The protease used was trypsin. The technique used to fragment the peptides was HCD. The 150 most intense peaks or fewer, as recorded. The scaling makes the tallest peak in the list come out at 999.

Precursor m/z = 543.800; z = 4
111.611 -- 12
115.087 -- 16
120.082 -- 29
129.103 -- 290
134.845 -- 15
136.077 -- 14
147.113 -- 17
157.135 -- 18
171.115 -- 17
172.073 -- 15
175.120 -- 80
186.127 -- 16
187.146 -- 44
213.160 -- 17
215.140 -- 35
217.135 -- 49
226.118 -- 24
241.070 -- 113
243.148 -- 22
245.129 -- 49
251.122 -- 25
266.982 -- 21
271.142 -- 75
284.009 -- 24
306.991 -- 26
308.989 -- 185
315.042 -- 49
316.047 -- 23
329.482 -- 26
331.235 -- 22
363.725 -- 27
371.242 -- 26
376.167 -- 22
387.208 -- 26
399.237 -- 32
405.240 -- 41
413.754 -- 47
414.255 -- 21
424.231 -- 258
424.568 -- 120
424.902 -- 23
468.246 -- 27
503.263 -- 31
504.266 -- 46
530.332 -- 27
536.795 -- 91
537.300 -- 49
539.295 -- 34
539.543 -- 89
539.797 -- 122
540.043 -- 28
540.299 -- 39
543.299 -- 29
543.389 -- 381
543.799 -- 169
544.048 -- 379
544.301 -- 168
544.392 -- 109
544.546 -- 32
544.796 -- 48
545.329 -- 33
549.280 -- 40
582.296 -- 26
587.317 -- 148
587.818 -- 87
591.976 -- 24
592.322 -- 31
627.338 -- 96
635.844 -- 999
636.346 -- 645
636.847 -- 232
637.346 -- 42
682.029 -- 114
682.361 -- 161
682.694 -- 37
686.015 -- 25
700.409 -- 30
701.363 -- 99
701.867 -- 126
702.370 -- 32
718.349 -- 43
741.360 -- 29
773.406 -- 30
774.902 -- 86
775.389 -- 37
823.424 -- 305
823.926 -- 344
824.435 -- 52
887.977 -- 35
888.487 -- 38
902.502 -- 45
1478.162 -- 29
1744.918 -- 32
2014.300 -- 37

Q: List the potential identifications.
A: KNGVKPFMPTAAERDEILR (firm)

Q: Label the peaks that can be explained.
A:
175.120 → y1 +R
530.332 → y4 +EIL
536.795 → y9(2+)
587.317 → y10(2+) +T
635.844 → y11(2+) +P
424.231 → y11(3+)
701.363 → y12(2+) +M
774.902 → y13(2+) +F
823.424 → y14(2+) +P
549.280 → y14(3+)
682.029 → y18(3+)
243.148 → b2 +KN
399.237 → b4 +GV
902.502 → b8
226.118 → b2-17
371.242 → a4
539.295 → p-18(4+)
539.543 → p-17(4+)
543.799 → p(4+)
172.073 → NG internal
217.135 → PF-28 internal
245.129 → PF internal
271.142 → NGV internal
504.266 → KPFM internal
120.082 → imm(F)
424.568 → y11(3+) isotope
424.902 → y11(3+) 2nd isotope
537.300 → y9(2+) isotope
539.797 → p-17(4+) isotope
540.043 → p-17(4+) 2nd isotope
540.299 → p-17(4+) 3rd isotope
544.048 → p(4+) isotope
544.301 → p(4+) 2nd isotope
587.818 → y10(2+) isotope
636.346 → y11(2+) isotope
636.847 → y11(2+) 2nd isotope
637.346 → y11(2+) 3rd isotope
682.361 → y18(3+) isotope
682.694 → y18(3+) 2nd isotope
701.867 → y12(2+) isotope
702.370 → y12(2+) 2nd isotope
823.926 → y14(2+) isotope
824.435 → y14(2+) 2nd isotope